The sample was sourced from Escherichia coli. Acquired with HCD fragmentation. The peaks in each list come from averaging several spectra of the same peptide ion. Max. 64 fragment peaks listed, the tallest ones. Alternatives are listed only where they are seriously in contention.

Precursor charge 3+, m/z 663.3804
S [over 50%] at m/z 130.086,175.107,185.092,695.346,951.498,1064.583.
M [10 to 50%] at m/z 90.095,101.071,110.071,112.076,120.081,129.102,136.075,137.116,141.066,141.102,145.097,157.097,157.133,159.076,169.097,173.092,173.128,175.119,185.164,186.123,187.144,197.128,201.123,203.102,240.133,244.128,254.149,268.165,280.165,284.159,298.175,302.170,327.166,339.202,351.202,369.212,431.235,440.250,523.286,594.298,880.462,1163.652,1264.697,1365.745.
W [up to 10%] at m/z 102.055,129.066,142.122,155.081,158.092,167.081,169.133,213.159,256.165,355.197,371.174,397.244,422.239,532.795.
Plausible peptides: {"TTLTAAITTVLAK(+8.01)TYGGAAR": 0.90}
Mods: a heavy SILAC label on K13; Molecular formula: C81[13C]6H150N22[15N]2O28; Monoisotopic mass: 1987.1193 Da; Backbone bonds with an ion: 5 of 19; Residues the ladder does not order: L3-K13, G16-A19
Fragment assignments:
- 136.075: imm(Y)
- 158.092: y1-NH3
- 175.107: a2
- 175.119: y1
- 185.092: b2-H2O
- 203.102: b2
- 244.128: int(TAA)
- 256.165: int(AAI)
- 284.159: int(TTV-H2O)
- 298.175: b3-H2O
- 302.170: int(TTV)
- 431.235: y5
- 594.298: y6
- 695.346: y7